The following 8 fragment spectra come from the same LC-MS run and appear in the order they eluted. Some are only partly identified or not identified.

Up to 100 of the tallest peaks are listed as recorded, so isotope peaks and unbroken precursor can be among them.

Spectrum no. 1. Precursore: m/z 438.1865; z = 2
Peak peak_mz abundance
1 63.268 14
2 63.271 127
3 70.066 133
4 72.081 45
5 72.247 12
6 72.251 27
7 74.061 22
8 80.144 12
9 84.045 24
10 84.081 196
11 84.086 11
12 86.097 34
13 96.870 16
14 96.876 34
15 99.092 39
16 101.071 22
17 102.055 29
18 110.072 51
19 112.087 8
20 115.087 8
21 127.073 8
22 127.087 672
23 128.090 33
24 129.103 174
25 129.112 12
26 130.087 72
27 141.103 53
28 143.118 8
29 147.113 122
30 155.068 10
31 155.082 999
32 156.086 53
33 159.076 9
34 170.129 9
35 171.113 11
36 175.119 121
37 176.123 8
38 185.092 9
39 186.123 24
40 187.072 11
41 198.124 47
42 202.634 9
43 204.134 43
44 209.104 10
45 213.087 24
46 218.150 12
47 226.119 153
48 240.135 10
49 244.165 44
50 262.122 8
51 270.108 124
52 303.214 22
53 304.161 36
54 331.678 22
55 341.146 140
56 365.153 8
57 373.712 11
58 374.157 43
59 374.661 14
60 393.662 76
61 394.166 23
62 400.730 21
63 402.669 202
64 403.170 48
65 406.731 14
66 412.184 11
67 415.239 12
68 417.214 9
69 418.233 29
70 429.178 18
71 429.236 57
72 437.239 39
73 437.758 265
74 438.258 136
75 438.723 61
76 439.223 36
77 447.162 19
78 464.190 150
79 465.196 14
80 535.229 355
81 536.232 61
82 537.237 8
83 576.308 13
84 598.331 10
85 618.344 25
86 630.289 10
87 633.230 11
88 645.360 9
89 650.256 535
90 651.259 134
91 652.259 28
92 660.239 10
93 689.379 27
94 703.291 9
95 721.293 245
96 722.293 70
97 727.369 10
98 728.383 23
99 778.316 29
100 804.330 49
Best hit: (+26.02)-AGADAC(+57.02)ER
Estimated probability: 85%
Lower-ranked matches: something unlisted, 15%
Modified residues: an acetaldehyde adduct on the N-terminus and carbamidomethylation on C6; Theoretical neutral mass: 874.3603 Da
Assigned peaks:
* 175.12 = y1
* 304.16 = y2
* 464.19 = y3
* 535.23 = y4
* 650.26 = y5
* 721.29 = y6
* 778.32 = y7
* 155.08 = b2
* 226.12 = b3
* 341.15 = b4
* 412.18 = b5
* 447.16 = y3-NH3
* 633.23 = y5-NH3
* 70.07 = a1
* 127.09 = a2
* 198.12 = a3
* 429.18 = parent-H2O^2
* 159.08 = AD-CO internal
* 187.07 = AD internal
* 84.05 = imm. E-H2O
* 102.06 = imm. E
* 112.09 = imm. R-NH3
* 129.11 = imm. R
* 128.09 = a2+i
* 156.09 = b2+i
* 176.12 = y1+i
* 465.20 = y3+i
* 536.23 = y4+i
* 537.24 = y4+2i
* 651.26 = y5+i
* 652.26 = y5+2i
* 722.29 = y6+i

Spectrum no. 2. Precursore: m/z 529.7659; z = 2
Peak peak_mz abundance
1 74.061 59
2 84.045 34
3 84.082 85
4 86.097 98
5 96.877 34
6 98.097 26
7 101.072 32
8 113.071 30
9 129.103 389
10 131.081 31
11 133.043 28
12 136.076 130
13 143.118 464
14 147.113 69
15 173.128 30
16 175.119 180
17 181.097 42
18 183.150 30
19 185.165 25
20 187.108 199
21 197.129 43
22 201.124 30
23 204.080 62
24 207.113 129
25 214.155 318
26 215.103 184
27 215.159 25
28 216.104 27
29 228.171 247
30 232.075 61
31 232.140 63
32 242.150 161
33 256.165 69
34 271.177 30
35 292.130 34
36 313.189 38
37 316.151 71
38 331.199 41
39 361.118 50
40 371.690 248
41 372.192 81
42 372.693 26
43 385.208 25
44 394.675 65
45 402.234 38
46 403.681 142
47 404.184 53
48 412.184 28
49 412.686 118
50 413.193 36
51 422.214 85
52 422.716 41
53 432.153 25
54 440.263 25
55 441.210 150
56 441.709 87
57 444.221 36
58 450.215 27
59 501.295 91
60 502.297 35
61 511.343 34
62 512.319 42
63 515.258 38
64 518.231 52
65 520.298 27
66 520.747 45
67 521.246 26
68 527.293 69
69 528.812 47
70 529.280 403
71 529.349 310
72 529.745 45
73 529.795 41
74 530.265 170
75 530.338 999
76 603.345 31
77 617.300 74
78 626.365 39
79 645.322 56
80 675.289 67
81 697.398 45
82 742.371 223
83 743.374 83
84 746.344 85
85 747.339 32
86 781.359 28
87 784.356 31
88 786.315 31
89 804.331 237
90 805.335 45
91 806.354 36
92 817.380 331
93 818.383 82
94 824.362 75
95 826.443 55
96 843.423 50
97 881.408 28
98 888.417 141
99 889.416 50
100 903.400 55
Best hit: (+57.02)-LAAEVNNDR
Estimated probability: 80%
Lower-ranked matches: something unlisted, 20%
Assigned peaks:
* 175.12 = y1
* 518.23 = y4
* 617.30 = y5
* 746.34 = y6
* 817.38 = y7
* 888.42 = y8
* 242.15 = b2
* 313.19 = b3
* 143.12 = a1
* 214.16 = a2
* 84.05 = imm. E-H2O
* 86.10 = imm. L/I
* 215.16 = a2+i
* 818.38 = y7+i
* 889.42 = y8+i

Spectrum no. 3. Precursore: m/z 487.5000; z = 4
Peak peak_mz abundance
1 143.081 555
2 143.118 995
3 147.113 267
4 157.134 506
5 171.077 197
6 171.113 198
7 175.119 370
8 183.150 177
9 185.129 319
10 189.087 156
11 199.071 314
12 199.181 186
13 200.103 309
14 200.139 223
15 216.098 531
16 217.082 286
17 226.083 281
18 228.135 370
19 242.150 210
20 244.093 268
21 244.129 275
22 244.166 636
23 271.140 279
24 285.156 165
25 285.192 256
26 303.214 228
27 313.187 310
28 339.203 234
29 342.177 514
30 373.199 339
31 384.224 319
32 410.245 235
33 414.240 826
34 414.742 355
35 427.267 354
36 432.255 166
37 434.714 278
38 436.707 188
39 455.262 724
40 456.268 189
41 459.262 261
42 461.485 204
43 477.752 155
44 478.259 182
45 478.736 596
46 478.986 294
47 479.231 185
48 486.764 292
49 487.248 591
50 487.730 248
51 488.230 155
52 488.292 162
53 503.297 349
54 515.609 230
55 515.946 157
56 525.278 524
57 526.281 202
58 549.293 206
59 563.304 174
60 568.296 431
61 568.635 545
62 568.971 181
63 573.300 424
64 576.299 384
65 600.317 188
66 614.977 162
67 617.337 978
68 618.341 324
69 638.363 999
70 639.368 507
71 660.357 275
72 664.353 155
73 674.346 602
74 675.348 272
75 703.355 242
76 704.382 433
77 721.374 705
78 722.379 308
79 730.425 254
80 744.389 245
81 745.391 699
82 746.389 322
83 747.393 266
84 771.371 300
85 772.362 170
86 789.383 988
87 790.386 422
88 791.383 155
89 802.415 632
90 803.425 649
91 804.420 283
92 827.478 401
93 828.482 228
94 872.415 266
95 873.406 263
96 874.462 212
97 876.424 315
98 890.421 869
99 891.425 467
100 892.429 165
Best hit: NEGTERPFTSPLNAEKR at M+1
Estimated probability: 99%
Modified residues: none; Molecular formula: C82H132N26O29; Theoretical neutral mass: 1944.9654 Da
Assigned peaks:
* 175.12 = y1
* 303.21 = y2
* 432.26 = y3
* 503.30 = y4
* 617.34 = y5
* 730.43 = y6
* 827.48 = y7
* 414.24 = y7^2
* 515.61 = y13^3
* 549.29 = y14^3
* 568.30 = y15^3
* 244.09 = b2
* 600.32 = y5-NH3
* 573.30 = y10-NH3^2
* 226.08 = b2-H2O
* 216.10 = a2
* 487.25 = parent^4
* 414.74 = y7^2+i
* 515.95 = y13^3+i
* 568.64 = y15^3+i
* 568.97 = y15^3+2i
* 618.34 = y5+i
* 828.48 = y7+i

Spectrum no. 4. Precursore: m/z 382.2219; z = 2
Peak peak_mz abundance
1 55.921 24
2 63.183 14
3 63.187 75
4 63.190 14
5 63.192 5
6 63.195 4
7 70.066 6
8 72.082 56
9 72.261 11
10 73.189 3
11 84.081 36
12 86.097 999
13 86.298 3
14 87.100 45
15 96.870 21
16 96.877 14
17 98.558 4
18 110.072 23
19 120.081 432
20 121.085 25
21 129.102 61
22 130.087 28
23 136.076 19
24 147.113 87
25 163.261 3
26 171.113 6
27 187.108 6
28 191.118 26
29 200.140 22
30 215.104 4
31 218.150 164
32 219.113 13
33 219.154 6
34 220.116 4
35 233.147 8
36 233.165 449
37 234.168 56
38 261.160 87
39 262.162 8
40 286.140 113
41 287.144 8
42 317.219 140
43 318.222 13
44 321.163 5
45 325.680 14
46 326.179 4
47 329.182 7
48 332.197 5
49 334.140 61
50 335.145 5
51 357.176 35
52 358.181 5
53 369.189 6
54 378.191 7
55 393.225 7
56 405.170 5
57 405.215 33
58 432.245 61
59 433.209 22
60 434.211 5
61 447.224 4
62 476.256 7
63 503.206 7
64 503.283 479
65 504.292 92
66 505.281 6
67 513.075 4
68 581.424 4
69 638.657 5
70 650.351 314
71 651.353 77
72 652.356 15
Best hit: LFADVAK
Estimated probability: 99%
Modified residues: none; Molecular formula: C36H58N8O10; Theoretical neutral mass: 762.4276 Da
Assigned peaks:
* 147.11 = y1
* 218.15 = y2
* 317.22 = y3
* 432.25 = y4
* 503.28 = y5
* 650.35 = y6
* 325.68 = y6^2
* 261.16 = b2
* 332.20 = b3
* 447.22 = b4
* 129.10 = y1-H2O
* 130.09 = y1-NH3
* 200.14 = y2-H2O
* 233.17 = a2
* 171.11 = VA internal
* 187.11 = DV-CO internal
* 191.12 = FA-CO internal
* 215.10 = DV internal
* 219.11 = FA internal
* 286.14 = ADV internal
* 334.14 = FAD internal
* 357.18 = ADVA internal
* 433.21 = FADV internal
* 72.08 = imm. V
* 84.08 = imm. K-NH3
* 86.10 = imm. L/I
* 120.08 = imm. F
* 87.10 = imm. L/I+i
* 121.09 = imm. F+i
* 219.15 = y2+i
* 220.12 = FA internal+i
* 234.17 = a2+i
* 262.16 = b2+i
* 287.14 = ADV internal+i
* 318.22 = y3+i
* 326.18 = y6^2+i
* 335.15 = FAD internal+i
* 358.18 = ADVA internal+i
* 434.21 = FADV internal+i
* 651.35 = y6+i
* 652.36 = y6+2i

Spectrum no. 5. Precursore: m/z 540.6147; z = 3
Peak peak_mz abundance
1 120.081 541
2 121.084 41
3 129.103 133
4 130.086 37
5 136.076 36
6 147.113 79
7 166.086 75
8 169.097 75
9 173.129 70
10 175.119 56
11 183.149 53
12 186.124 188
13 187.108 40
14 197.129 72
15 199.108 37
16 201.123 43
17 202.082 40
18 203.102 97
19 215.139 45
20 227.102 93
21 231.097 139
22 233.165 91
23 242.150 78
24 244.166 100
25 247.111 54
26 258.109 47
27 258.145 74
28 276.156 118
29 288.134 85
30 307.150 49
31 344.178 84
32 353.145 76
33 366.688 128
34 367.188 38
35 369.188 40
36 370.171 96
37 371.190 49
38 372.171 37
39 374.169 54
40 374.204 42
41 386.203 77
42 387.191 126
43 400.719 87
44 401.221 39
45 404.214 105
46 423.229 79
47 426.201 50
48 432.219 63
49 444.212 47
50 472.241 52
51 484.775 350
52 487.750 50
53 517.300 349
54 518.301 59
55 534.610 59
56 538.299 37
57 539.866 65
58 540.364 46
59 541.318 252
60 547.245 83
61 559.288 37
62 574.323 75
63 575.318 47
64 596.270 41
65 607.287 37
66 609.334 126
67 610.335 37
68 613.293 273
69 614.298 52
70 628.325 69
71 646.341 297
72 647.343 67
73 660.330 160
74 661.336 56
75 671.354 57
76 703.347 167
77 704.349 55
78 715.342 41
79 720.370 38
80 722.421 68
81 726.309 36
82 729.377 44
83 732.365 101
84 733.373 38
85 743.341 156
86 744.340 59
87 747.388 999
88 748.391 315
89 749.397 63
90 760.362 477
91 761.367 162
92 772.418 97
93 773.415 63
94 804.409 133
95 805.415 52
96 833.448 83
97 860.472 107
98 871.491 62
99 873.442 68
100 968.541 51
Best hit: SNK(+57.02)PEFITEIQEK
Estimated probability: 60%
Lower-ranked matches: (+57.02)-SNKPEFITEIQEK, 15%; something unlisted, 25%
Positional isomers that this scan does not fully resolve.
Assigned peaks under the best match:
* 147.11 = y1
* 276.16 = y2
* 404.21 = y3
* 517.30 = y4
* 646.34 = y5
* 747.39 = y6
* 860.47 = y7
* 202.08 = b2
* 613.29 = b5
* 307.15 = b5^2
* 760.36 = b6
* 873.44 = b7
* 487.75 = b8^2
* 129.10 = y1-H2O
* 130.09 = y1-NH3
* 258.15 = y2-H2O
* 386.20 = y3-H2O
* 387.19 = y3-NH3
* 628.33 = y5-H2O
* 729.38 = y6-H2O
* 369.19 = b3-H2O
* 370.17 = b3-NH3
* 596.27 = b5-NH3
* 743.34 = b6-NH3
* 372.17 = b6-NH3^2
* 732.37 = a6
* 534.61 = parent-H2O^3
* 197.13 = IT-H2O internal
* 199.11 = PE-CO internal
* 203.10 = TE-CO internal
* 215.14 = IT internal
* 227.10 = PE internal
* 231.10 = TE internal
* 242.15 = IQ internal
* 258.11 = QE internal
* 371.19 = EIQ internal
* 374.17 = PEF internal
* 472.24 = TEIQ internal
* 559.29 = K(+57.02)PEF internal
* 120.08 = imm. F
* 121.08 = imm. F+i
* 518.30 = y4+i
* 614.30 = b5+i
* 647.34 = y5+i
* 733.37 = a6+i
* 744.34 = b6-NH3+i
* 748.39 = y6+i
* 749.40 = y6+2i
* 761.37 = b6+i

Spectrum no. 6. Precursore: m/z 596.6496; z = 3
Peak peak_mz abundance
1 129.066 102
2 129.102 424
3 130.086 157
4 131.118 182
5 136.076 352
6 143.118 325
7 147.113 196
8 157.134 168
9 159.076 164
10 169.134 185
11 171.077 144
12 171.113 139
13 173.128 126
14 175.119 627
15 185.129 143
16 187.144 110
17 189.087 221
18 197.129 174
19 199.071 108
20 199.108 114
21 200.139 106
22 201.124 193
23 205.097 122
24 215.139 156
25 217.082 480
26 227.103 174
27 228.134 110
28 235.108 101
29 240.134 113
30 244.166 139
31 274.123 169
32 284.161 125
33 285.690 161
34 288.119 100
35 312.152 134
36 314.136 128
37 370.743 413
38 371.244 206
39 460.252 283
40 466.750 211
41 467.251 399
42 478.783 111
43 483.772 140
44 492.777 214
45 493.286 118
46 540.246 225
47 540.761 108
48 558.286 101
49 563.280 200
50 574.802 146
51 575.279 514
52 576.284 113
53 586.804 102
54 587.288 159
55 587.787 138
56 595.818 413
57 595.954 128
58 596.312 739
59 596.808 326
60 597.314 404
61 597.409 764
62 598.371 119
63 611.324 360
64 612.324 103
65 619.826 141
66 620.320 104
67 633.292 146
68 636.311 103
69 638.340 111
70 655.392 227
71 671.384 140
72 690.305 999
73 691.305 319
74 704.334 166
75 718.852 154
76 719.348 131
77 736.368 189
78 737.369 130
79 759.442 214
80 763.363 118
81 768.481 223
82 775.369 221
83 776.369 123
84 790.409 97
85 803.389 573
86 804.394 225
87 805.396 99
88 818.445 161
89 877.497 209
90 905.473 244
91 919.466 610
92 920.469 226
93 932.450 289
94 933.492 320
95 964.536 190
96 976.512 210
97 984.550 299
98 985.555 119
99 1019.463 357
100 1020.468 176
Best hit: RKEAIGLSEIDDAVDR at M+1
Estimated probability: 99%
Modified residues: none; Molecular formula: C74H127N23O28; Theoretical neutral mass: 1785.9221 Da
Assigned peaks:
* 175.12 = y1
* 460.25 = y4
* 575.28 = y5
* 690.31 = y6
* 803.39 = y7
* 1019.46 = y9
* 598.37 = b5
* 655.39 = b6
* 768.48 = b7
* 984.55 = b9
* 492.78 = b9^2
* 483.77 = b9-H2O^2
* 596.31 = parent^3
* 576.28 = y5+i
* 691.31 = y6+i
* 804.39 = y7+i
* 805.40 = y7+2i
* 985.56 = b9+i
* 1020.47 = y9+i

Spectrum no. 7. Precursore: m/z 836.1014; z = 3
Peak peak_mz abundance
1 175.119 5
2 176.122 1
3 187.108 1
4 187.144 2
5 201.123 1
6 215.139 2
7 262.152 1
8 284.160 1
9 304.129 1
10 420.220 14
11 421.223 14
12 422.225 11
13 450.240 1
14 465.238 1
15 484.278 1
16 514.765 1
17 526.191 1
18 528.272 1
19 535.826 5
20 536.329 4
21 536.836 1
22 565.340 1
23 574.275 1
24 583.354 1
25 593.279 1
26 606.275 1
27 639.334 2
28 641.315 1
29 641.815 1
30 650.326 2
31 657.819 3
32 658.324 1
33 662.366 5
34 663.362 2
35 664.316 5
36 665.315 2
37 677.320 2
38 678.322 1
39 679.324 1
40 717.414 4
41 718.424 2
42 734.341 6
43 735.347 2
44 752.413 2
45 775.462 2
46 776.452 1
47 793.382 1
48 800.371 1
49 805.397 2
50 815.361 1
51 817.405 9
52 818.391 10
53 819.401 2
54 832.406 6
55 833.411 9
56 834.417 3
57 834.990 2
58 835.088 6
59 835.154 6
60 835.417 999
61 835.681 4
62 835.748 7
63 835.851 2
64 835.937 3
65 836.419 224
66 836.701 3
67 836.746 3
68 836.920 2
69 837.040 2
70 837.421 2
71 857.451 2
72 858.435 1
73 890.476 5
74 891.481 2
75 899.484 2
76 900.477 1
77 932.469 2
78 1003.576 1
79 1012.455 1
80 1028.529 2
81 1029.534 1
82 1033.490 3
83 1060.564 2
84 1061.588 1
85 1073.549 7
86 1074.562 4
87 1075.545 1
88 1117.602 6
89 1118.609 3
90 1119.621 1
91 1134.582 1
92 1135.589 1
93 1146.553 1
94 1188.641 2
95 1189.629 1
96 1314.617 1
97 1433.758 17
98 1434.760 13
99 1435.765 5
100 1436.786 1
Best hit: HQQQAAPAPVSTTAGGIDLPGFVSR at M+1
Estimated probability: 99%
Modified residues: none; Molecular formula: C109H173N33O35; Theoretical neutral mass: 2504.2772 Da
Assigned peaks:
* 175.12 = y1
* 262.15 = y2
* 662.37 = y6
* 890.48 = y8
* 1117.60 = y11
* 1188.64 = y12
* 593.28 = b5
* 664.32 = b6
* 832.41 = b8
* 465.24 = b9^2
* 1028.53 = b10
* 514.77 = b10^2
* 650.33 = b13-H2O^2
* 284.16 = PVS internal
* 176.12 = y1+i
* 665.32 = b6+i
* 833.41 = b8+i
* 834.42 = b8+2i
* 891.48 = y8+i
* 1029.53 = b10+i
* 1118.61 = y11+i
* 1119.62 = y11+2i

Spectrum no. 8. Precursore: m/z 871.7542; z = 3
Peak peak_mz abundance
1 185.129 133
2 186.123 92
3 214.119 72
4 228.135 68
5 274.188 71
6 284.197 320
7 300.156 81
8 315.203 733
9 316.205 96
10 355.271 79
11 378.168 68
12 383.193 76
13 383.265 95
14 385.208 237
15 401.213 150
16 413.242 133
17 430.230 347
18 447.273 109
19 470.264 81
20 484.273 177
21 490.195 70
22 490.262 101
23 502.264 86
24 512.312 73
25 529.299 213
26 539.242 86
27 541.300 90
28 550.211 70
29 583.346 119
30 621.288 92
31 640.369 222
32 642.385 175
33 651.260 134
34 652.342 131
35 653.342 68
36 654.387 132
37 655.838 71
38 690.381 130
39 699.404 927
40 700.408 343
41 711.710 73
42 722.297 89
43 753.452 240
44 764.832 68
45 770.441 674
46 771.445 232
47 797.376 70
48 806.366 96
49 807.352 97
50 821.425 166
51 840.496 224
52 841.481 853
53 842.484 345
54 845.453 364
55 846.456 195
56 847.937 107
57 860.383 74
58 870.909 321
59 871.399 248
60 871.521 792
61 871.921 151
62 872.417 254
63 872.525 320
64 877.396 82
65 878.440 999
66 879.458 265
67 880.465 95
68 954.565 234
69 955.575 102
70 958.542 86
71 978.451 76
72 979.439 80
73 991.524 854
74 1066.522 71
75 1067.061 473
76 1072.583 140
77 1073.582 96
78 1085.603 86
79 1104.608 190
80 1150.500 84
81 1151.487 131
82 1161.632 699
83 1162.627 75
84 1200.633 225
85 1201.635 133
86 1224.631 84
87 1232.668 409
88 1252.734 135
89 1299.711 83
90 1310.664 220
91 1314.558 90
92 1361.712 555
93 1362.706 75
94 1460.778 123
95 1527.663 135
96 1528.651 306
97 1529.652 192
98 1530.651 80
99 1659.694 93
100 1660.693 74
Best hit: AISEGYN(+0.98)AATGDYVDMLAAGIVDPAK
Estimated probability: 85%
Lower-ranked matches: something unlisted, 15%
Modified residues: deamidation on N7; Molecular formula: C114H177N27O41S; Theoretical neutral mass: 2612.2316 Da
Assigned peaks:
* 315.20 = y3
* 430.23 = y4
* 529.30 = y5
* 642.39 = y6
* 699.40 = y7
* 770.44 = y8
* 841.48 = y9
* 954.57 = y10
* 1085.60 = y11
* 1200.63 = y12
* 1299.71 = y13
* 185.13 = b2
* 621.29 = b6
* 807.35 = b8
* 979.44 = b10
* 1151.49 = b12
* 1314.56 = b13
* 1528.65 = b15
* 1659.69 = b16
* 383.19 = b4-H2O
* 860.38 = b9-H2O
* 378.17 = DYV internal
* 385.21 = GIVD internal
* 316.21 = y3+i
* 700.41 = y7+i
* 771.45 = y8+i
* 842.48 = y9+i
* 955.58 = y10+i
* 1201.64 = y12+i
* 1529.65 = b15+i
* 1530.65 = b15+2i
* 1660.69 = b16+i

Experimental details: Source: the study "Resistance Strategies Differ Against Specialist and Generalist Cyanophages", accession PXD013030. The sample: organism: Synechococcus; treatment: cyanophage infection. The peptides come from proteins digested with trypsin. MS2 spectra: HCD, acquired on Q Exactive.